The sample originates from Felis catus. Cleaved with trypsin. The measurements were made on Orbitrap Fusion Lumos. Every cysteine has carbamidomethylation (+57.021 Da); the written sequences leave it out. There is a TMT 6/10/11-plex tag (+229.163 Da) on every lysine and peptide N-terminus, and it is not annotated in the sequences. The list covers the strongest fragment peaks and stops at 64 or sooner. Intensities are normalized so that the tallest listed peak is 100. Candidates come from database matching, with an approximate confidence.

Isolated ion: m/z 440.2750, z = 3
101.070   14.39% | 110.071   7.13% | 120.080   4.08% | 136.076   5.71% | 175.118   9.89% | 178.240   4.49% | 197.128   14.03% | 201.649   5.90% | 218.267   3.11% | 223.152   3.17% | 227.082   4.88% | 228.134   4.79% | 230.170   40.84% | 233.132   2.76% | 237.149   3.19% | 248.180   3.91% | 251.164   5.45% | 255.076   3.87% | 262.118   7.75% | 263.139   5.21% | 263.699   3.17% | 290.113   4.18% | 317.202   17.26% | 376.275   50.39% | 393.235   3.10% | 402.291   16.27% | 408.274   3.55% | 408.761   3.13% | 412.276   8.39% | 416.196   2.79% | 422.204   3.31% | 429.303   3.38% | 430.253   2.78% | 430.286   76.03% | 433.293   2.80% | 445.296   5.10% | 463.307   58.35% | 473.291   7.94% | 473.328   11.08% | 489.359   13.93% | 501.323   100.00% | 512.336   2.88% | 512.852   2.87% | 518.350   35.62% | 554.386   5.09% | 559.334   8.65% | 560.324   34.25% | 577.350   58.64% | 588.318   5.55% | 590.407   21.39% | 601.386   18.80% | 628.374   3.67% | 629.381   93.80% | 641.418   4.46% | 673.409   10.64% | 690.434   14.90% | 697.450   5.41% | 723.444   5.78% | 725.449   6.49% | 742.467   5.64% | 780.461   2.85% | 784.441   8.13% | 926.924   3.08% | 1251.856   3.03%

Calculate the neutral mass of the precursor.
1317.803 Da. Working: subtract the proton mass 1.00728 from the m/z, then multiply by 3.

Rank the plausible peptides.
SIAQLNSK - confident, 99%

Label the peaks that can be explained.
376.275 y1
463.307 y2
577.350 y3
690.434 y4
317.202 b1
430.286 b2
501.323 b3
629.381 b4
742.467 b5
445.296 y2-H2O
223.152 y2-H2O++
559.334 y3-H2O
560.324 y3-NH3
673.409 y4-NH3
412.276 b2-H2O
402.291 a2
473.328 a3
601.386 a4
228.134 int(LN)
101.070 imm Q
230.170 tag ion

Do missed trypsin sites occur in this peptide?
None present.

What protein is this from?
Neprilysin (MME, A0ABI7WS94), residues 186 to 193.

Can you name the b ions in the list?
b1, b2, b3, b4 and b5.